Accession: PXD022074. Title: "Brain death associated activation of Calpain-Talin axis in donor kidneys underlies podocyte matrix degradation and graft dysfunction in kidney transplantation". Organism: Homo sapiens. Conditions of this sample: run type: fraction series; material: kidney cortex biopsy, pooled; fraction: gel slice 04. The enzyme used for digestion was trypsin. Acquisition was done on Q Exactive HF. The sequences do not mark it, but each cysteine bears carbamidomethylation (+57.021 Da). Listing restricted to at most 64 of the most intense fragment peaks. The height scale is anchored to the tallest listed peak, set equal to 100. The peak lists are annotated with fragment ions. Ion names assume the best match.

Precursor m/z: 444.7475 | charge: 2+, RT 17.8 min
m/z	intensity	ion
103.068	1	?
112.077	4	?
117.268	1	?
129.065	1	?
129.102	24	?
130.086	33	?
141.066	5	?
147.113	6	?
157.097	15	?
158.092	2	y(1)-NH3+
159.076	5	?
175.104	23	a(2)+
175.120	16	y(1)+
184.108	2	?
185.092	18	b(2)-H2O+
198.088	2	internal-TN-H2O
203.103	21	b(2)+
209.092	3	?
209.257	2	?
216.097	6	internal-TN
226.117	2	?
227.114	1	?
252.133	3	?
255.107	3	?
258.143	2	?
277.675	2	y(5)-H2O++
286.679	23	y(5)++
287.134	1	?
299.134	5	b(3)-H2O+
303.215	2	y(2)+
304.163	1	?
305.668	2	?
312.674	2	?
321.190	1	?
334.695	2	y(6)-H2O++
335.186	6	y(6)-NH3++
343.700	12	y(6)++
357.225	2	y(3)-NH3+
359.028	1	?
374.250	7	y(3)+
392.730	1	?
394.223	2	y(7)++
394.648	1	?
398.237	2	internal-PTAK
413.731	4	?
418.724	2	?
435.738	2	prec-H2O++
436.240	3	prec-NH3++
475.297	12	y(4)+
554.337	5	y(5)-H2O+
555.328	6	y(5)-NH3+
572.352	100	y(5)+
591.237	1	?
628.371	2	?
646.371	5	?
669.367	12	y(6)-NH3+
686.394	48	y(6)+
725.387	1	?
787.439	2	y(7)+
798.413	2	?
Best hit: TTNPTAKR
How sure: 99%
Lower-ranked matches: nothing close
Chemical formula: C36H65N13O13 | Precursor error: -2.3 ppm | Explained intensity: 71% | Bonds covered: 7 of 7 | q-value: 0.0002 | Species: Homo sapiens | Order taken from the database: none